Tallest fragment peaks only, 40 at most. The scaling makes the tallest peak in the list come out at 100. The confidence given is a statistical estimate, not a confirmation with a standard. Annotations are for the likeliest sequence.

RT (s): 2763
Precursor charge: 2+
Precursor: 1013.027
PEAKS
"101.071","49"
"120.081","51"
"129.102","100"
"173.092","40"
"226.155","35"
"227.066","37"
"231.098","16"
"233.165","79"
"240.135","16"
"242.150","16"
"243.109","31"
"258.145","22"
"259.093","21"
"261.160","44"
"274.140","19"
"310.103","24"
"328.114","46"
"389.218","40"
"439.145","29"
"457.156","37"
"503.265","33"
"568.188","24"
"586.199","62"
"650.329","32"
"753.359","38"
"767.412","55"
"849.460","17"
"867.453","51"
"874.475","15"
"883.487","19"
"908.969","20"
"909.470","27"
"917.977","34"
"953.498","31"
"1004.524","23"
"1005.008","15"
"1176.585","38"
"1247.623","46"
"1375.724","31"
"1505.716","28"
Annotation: y12+ (1176.585), y13+ +A (1247.623), y14+ +K (1375.724), b2+ +FL (261.160), b3+ +Q (389.218), b4+ +N (503.265), b5+ +F (650.329), b7+ +KA (849.460), b14++ (767.412), b16++ +AE (867.453), b17++ +T (917.977), b18++ +A (953.498), y2-H2O+ (173.092), y3-H2O+ (274.140), b17-H2O++ (908.969), b17-NH3++ (909.470), a2+ (233.165), int ET (231.098), int LQ (242.150), int QN (243.109), immonium Q (101.071), immonium F (120.081)
Possible peptides:
* FLQNFKAGARALTDAETAT: 0.99
PTMs: none; Chemical formula: C89H141N25O29; Monoisotopic mass: 2024.0327 Da; Matched intensity: 57%; Order not fixed by the main ion series: F1-L2, G8-D14, A15-E16

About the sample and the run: This sample is of Siniperca chuatsi origin. Recorded for this sample: material: fermented fish (Chouguiyu); treatment: spontaneous fermentation; time: 8 days fermentation; extract: peptide extract (0.01 M HCl, ethanol deproteinised). No protease was added before measurement. The spectra come from Q Exactive HF, and fragmentation was by HCD.